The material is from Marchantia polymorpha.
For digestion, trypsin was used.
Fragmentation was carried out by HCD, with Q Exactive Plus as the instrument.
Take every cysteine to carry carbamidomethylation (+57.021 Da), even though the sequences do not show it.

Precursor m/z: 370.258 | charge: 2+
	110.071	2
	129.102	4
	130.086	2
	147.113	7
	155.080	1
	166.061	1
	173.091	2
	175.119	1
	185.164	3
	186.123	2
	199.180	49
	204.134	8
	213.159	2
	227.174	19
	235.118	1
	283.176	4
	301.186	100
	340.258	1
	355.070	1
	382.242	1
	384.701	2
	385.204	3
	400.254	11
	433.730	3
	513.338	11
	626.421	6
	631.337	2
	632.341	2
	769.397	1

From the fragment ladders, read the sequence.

Taking the precursor at m/z 370.258 with its charge of 2+, we get a neutral mass of 738.501 Da.

The y ions, taken from the C-terminus, build up from water plus a proton (19.018):
y1 147.113: +128.095 = K
y2 204.134: +57.021 = G
y3 301.186: +97.052 = P
y4 400.254: +99.068 = V
y5 513.338: +113.084 = L/I
y6 626.421: +113.083 = L/I
Last y -> MH+ (whole peptide): 113.09 = L/I

From the N-terminus, the b series, with one proton (1.007) as its origin:
b2 227.174: +226.167 = a mass that would fit L/I + L/I
b3 340.258: +113.084 = L/I

The matched peptide reads LLLVPGK and has a calculated mass of 738.500 Da. Telling L from I takes more than these masses.

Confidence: confident, 99%
Ions assigned: 129.10 = y1-H2O, 130.09 = y1-NH3, 147.11 = y1, 155.08 = int. PG, 185.16 = int. LV-CO, 186.12 = y2-H2O, 199.18 = a2, 204.13 = y2, 213.16 = int. LV, 227.17 = b2, 283.18 = y3-H2O, 301.19 = y3, 340.26 = b3, 382.24 = y4-H2O, 400.25 = y4, 513.34 = y5, 626.42 = y6